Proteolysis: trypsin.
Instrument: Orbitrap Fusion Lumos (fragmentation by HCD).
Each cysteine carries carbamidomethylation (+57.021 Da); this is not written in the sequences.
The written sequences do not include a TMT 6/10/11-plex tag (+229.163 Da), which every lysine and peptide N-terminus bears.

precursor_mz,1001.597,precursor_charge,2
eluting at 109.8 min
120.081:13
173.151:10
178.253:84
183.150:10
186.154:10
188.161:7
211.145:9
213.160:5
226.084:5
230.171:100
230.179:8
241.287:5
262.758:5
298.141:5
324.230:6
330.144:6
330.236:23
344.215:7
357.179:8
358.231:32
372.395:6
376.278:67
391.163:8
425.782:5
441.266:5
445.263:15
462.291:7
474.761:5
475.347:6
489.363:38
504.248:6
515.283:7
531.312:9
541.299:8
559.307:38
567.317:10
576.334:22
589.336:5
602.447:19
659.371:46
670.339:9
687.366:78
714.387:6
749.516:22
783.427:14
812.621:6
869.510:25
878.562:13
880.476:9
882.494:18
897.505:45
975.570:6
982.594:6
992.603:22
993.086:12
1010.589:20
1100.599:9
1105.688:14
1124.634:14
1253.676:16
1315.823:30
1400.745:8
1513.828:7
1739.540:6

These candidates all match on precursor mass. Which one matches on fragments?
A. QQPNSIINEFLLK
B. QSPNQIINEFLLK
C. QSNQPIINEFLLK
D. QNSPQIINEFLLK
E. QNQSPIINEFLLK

Option C.

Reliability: 99%
Explained peaks:
230.171 → whole tag
687.366 → b4
376.278 → y1
659.371 → a4
897.505 → b6
489.363 → y2
559.307 → b3
358.231 → b1
1315.823 → y9
869.510 → a6
330.236 → a1
992.603 → y6
749.516 → y4
1010.589 → b7
602.447 → y3
1253.676 → b9
445.263 → b2
1105.688 → y7
1124.634 → b8
120.081 → imm F
878.562 → y5
993.086 → prec-NH3++
183.150 → int. PI-CO
567.317 → int. PIINE
531.312 → a3
880.476 → b6-NH3
670.339 → b4-NH3
211.145 → int. PI
1400.745 → b10
541.299 → b3-H2O
391.163 → int. NEF
357.179 → int. INE
1513.828 → b11
975.570 → y6-NH3
982.594 → a7
330.144 → int. SNQ
714.387 → int. PIINEF
504.248 → int. INEF
324.230 → int. PII